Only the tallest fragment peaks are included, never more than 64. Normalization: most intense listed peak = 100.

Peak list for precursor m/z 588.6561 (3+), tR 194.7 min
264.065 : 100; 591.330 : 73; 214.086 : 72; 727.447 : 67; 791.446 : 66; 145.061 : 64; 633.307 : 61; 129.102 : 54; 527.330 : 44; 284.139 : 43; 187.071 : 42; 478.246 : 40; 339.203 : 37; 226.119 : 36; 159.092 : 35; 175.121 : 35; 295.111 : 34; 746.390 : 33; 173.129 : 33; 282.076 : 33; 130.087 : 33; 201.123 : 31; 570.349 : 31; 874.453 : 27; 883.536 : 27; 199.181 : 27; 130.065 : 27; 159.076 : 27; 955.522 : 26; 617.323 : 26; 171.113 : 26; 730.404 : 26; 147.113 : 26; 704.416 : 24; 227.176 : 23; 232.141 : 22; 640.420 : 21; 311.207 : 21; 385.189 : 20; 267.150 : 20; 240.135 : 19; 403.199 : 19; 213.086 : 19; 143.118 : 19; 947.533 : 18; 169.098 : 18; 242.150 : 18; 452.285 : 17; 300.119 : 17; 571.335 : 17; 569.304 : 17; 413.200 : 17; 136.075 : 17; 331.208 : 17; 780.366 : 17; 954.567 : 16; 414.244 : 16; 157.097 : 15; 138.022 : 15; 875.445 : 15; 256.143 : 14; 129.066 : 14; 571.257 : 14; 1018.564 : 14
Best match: FM(+15.99)PAGLIAGVSLLM(+15.99)VGR, confident
Molecular formula: C79H134N20O21S2
Precursor mass error: -0.5 ppm
Bonds covered: 12 of 16
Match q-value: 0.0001
Protein match: Transmembrane protein 14C (LOC100189937, B5FX49)
Protein's organism: Taeniopygia guttata
Neutral mass: 1762.946 Da
Stretches of unproven order: F1-M2, P3-L6
Fragment assignments: 175.12 [y1], 226.12 [int PAG], 232.14 [y2], 242.15 [int AGL], 295.11 [b2], 331.21 [y3], 339.20 [int PAGL], 414.24 [y4-64], 452.29 [int PAGLI], 478.25 [y4], 527.33 [y5-64], 591.33 [y5], 633.31 [b6], 640.42 [y6-64], 704.42 [y6], 727.45 [y7-64], 746.39 [b7], 791.45 [y7], 874.45 [b9], 883.54 [y9-64], 947.53 [y9], 955.52 [b10-18], 1018.56 [y10]

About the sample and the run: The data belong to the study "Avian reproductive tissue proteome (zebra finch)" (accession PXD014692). Biological source: Taeniopygia guttata. Experimental condition: run type: fraction series; extract: RIPA buffer protein extract, SDS-PAGE in-gel tryptic digest. Digestion enzyme: trypsin. MS/MS on Q Exactive, fragmentation by HCD.